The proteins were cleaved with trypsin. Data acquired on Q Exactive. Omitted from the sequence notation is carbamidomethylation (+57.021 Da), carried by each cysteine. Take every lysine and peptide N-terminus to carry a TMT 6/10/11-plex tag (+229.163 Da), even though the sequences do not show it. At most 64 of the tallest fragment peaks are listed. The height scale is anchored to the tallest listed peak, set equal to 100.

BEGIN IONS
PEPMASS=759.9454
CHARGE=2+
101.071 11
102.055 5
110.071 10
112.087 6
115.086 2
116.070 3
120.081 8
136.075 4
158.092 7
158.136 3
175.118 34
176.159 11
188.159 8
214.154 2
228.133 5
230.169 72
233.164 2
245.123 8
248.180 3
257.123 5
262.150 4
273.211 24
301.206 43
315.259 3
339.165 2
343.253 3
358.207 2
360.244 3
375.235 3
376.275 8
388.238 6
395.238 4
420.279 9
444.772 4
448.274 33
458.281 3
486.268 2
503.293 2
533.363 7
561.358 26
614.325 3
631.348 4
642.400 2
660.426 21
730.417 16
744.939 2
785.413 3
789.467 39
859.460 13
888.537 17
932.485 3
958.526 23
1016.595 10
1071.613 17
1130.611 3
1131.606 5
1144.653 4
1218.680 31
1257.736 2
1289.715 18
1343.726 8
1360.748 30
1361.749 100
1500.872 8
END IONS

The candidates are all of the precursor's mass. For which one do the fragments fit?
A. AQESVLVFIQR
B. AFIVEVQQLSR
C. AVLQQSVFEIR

Option B.

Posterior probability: 0.99
Fragment matches: intact tag at 230.169; b(1) at 301.206; b(5) at 789.467; y(1) at 175.118; b(2) at 448.274; y(10) at 1218.680; b(3) at 561.358; a(1) at 273.211; y(8) at 958.526; b(4) at 660.426; y(9) at 1071.613; b(6) at 888.537; y(6) at 730.417; y(7) at 859.460; imm. Q at 101.071; b(7) at 1016.595; a(2) at 420.279; imm. F at 120.081; y(2)-17 at 245.123; y(1)-17 at 158.092; a(3) at 533.363; imm. R-17 at 112.087; internal QQ at 257.123; imm. E at 102.055; internal VQ at 228.133; y(2) at 262.150; b(8) at 1144.653; y(5) at 631.348; y(5)-17 at 614.325; y(3) at 375.235; y(4)-17 at 486.268; y(4) at 503.293; b(9) at 1257.736; y(3)-17 at 358.207